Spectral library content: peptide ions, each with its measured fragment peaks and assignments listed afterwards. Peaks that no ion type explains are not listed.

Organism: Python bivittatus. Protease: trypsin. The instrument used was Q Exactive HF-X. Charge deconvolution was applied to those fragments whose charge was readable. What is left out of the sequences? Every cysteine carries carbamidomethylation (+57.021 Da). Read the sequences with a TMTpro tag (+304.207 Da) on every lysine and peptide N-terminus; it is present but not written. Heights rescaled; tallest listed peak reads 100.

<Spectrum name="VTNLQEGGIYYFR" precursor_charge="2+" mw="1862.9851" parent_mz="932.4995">
<productMz>120.081 136.076 158.092 175.119 305.161 305.214 322.187 329.182 376.288 404.283 468.226 485.252 505.330 619.373 631.288 648.314 704.462 732.457 761.397 818.420 860.516 875.441 923.493 989.558 1004.484 1046.579 1103.601 1115.516 1132.541 1188.690 1216.686 1245.626 1342.643 1359.669 1379.746 1443.694 1460.716 1863.991</productMz>
<h>1 4 2 9 4 8 2 1 11 20 3 3 5 7 2 3 2 8 1 2 6 19 2 5 6 3 10 2 7 1 5 6 2 7 2 1 25 100</h>
<annotation>"imm F" "imm Y" "y1-NH3" "y1" "y2-NH3" "intact tag" "y2" "internal TNL" "a1" "b1" "y3-NH3" "y3" "b2" "b3" "y4-NH3" "y4" "a4" "b4" "y5" "y6" "b5" "y7" "precursor-H2O^2" "b6" "y8" "b7" "b8" "y9-NH3" "y9" "a9" "b9" "y10" "y11-NH3" "y11" "b10" "y12-NH3" "y12" "precursor"</annotation>
</Spectrum>
Conf.: secure, 99%

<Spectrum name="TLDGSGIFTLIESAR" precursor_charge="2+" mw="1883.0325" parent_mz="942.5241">
<productMz>120.081 158.092 175.119 305.214 316.162 333.188 378.267 406.262 462.230 519.346 634.373 688.400 778.427 789.448 835.448 936.516 937.519 948.531 1095.599 1106.622 1178.638 1193.652 1196.648 1250.675 1291.722 1309.737</productMz>
<h>15 4 19 16 3 17 3 19 4 7 29 4 4 7 11 4 4 12 10 8 10 5 8 100 5 5</h>
<annotation>"imm F" "y1-NH3" "y1" "intact tag" "y3-NH3" "y3" "a1" "b1" "y4" "b2" "b3" "y6" "b5" "y7" "b6" "y8" "y8 isotope" "b7" "b8" "y10" "b9-H2O" "y11" "b9" "y12" "b10-H2O" "b10"</annotation>
</Spectrum>
Conf.: secure, 99%

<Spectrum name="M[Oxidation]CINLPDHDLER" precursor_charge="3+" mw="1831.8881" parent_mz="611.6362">
<productMz>110.072 158.092 175.119 185.092 200.139 213.087 228.134 253.093 304.162 305.214 350.146 366.177 368.120 388.164 417.246 452.250 465.173 495.219 515.247 532.273 548.282 578.257 584.285 652.304 661.366 669.331 697.369 707.300 725.364 767.331 775.409 784.358 811.413 821.380 839.408 863.401 864.387 881.411 888.493 924.498 952.491 994.495 1091.513 1100.571 1108.539 1221.622 1352.660 1381.656</productMz>
<h>12 2 19 2 4 2 4 7 2 5 3 1 2 1 24 28 6 1 1 13 18 4 11 2 9 70 17 4 12 2 29 20 3 3 26 9 4 100 9 2 5 9 3 1 13 2 1 3</h>
<annotation>"imm H" "y1-NH3" "y1" "internal PD-CO" "internal IN-CO" "internal PD" "internal IN" "internal DH" "y2" "intact tag" "internal PDH" "internal HDL" "internal DHD" "internal CIN" "y3" "b1" "internal PDHD" "internal HDLE" "y4-NH3" "y4" "b2-CH4SO" "internal PDHDL" "a2" "y5-NH3" "b3-CH4SO" "y5" "a3" "internal PDHDLE" "b3" "y6-NH3" "b4-CH4SO" "y6" "a4" "b11-NH3^2" "b4" "y7-H2O" "y7-NH3" "y7" "b5-CH4SO" "a5" "b5" "y8" "y9-NH3" "b7-CH4SO" "y9" "y10" "b9-CH4SO" "y11"</annotation>
</Spectrum>
Conf.: secure, 99%